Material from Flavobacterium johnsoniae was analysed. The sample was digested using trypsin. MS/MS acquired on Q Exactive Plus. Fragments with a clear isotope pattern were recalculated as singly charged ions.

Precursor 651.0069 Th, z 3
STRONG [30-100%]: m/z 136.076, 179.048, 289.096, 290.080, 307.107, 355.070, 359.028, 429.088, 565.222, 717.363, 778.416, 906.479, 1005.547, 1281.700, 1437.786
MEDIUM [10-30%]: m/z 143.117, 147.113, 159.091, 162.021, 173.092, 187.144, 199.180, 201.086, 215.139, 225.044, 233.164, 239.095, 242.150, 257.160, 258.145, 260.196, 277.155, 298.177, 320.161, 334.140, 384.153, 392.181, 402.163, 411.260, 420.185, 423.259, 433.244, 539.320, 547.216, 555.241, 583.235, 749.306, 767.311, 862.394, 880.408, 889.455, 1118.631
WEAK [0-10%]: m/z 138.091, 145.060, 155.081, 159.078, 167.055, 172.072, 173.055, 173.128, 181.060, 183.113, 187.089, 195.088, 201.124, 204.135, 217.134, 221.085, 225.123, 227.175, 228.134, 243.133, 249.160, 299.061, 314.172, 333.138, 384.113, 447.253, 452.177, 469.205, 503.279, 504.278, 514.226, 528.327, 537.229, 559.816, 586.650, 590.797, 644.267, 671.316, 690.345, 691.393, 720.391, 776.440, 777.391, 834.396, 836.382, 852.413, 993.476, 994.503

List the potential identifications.
DGNNLGVYLVQSYRPAGK - 99%

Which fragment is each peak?
imm(Y) 136.08
y3(2+) 138.09
a2 145.06
y1 147.11
b2 173.06
y2 204.14
y3-H2O 257.16
y3-NH3 258.15
int GVY 320.16
b4-NH3 384.11
int LGVY 433.24
y9(2+) 503.28
int YLVQ 504.28
b5 514.23
y5 528.33
y10(2+) 559.82
y6 691.39
y7 778.42
y8-NH3 889.46
y8 906.48
y9 1005.55
y10 1118.63
y11 1281.70
y13 1437.79